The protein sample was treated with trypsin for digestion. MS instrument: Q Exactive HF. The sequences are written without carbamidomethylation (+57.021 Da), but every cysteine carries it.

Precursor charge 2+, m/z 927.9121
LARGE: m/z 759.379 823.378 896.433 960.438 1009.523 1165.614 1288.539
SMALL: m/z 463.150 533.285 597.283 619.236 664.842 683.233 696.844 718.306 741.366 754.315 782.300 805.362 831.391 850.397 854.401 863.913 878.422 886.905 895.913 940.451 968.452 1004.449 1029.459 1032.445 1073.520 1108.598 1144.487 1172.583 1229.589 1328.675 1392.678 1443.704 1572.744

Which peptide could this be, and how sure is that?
{"M(+15.99)AEDYGVLHPEGM(+15.99)AFR": 0.99}

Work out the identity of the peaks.
- y5, 597.283
- y7, 823.378
- y8, 960.438
- y9, 1073.520
- y10, 1172.583
- y12, 1392.678
- y12^2, 696.844
- y15^2, 854.401
- b4, 463.150
- b6, 683.233
- b7, 782.300
- b9, 1032.445
- y5-CH4SO, 533.285
- y7-CH4SO, 759.379
- y7-H2O, 805.362
- y8-CH4SO, 896.433
- y9-CH4SO, 1009.523
- y10-CH4SO, 1108.598
- y11-CH4SO, 1165.614
- y12-CH4SO, 1328.675
- y12-CH4SO^2, 664.842
- y13-CH4SO, 1443.704
- y14-CH4SO, 1572.744
- b6-CH4SO, 619.236
- b7-CH4SO, 718.306
- b8-CH4SO, 831.391
- b9-CH4SO, 968.452
- a9, 1004.449
- prec-CH4SO^2, 895.913